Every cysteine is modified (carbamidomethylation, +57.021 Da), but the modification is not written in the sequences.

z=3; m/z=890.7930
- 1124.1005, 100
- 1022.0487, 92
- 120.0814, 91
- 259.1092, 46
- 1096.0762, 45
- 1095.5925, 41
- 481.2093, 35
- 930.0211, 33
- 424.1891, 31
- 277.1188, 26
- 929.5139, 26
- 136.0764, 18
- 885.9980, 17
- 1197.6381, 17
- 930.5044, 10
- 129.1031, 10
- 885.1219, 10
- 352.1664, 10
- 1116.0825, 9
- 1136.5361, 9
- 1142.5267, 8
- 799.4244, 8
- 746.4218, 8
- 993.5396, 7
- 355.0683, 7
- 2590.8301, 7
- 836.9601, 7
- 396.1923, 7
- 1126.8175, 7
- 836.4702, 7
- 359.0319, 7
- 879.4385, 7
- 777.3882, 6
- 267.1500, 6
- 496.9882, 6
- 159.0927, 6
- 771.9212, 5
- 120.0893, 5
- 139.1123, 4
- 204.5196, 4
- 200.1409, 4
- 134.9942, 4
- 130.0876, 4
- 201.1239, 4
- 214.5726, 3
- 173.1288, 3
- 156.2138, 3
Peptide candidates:
- [+42.0106]-SFFGFGQSVEVEILLNDAESRKR, probability 0.90
Molecular formula: C119H184N32O38 | Monoisotopic mass: 2669.3449 Da | Mass error: +4.6 ppm | Share of listed intensity explained: 73% | Protein match: Vacuolar protein sorting-associated protein 26B (VPS26B, Q4G0F5)
Peak annotations:
120.08 → imm. F
259.11 → b2-H2O
277.12 → b2
352.17 → int. FFG
396.19 → a3
424.19 → b3
481.21 → b4
746.42 → y6
771.92 → y13++
836.47 → y14++
885.12 → parent-NH3+++
886.00 → y15++
929.51 → y16++
930.02 → y16++ M+1
993.54 → y17++
1022.05 → y18++
1095.59 → y19++
1124.10 → y20++
1197.64 → y21++

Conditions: Derived from Homo sapiens. The enzyme used for digestion was trypsin. The data were collected using HCD fragmentation.